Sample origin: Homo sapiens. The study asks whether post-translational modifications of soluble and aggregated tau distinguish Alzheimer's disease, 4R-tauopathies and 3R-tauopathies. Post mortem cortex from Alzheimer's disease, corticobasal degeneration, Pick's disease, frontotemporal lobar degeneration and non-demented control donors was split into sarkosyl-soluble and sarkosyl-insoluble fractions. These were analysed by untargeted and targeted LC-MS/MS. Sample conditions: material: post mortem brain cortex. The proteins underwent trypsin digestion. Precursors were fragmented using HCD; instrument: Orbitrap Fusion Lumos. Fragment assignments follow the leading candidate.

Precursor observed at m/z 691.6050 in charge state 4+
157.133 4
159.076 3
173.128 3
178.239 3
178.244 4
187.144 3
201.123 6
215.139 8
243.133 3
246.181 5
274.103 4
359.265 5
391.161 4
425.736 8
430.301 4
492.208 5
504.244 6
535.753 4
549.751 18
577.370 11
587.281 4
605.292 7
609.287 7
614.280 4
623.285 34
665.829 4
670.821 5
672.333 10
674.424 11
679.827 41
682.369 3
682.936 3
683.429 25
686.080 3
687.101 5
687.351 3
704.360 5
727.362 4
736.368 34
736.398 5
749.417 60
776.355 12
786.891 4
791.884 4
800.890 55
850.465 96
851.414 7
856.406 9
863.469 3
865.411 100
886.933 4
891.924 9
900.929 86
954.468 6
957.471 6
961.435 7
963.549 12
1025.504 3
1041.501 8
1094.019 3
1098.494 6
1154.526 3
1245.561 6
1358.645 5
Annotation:
- 246.181: y2 +VK
- 359.265: y3 +L
- 430.301: y4 +A
- 577.370: y5 +F
- 749.417: y7 +GD
- 850.465: y8 +T
- 425.736: y8++
- 963.549: y9 +I
- 776.355: b6
- 961.435: b8 +GQ
- 1098.494: b9 +H
- 549.751: b9++
- 1245.561: b10 +F
- 623.285: b10++
- 1358.645: b11 +I
- 679.827: b11++
- 736.368: b12++ +L
- 800.890: b13++ +E
- 865.411: b14++ +E
- 900.929: b15++ +A
- 957.471: b16++ +I
- 672.333: b17+++ +T
- 1094.019: b19++ +GD
- 614.280: b10-H2O++
- 670.821: b11-H2O++
- 727.362: b12-H2O++
- 791.884: b13-H2O++
- 856.406: b14-H2O++
- 891.924: b15-H2O++
- 201.123: a2
- 687.101: precursor-H2O++++
- 687.351: precursor-NH3++++
- 159.076: int TG
- 187.144: int IT-CO
- 215.139: int IT
- 243.133: int LE
- 274.103: int TGD
- 391.161: int GDFA
Proposed sequence: EVREFN[+0.9840]GQHFILEEAITGDFALVK (confidence 90%)
Chemical formula: C126H191N31O39 | Explained intensity: 83% | Backbone bonds with an ion: 15 of 23 | Organism: Homo sapiens | Neutral mass: 2762.391 Da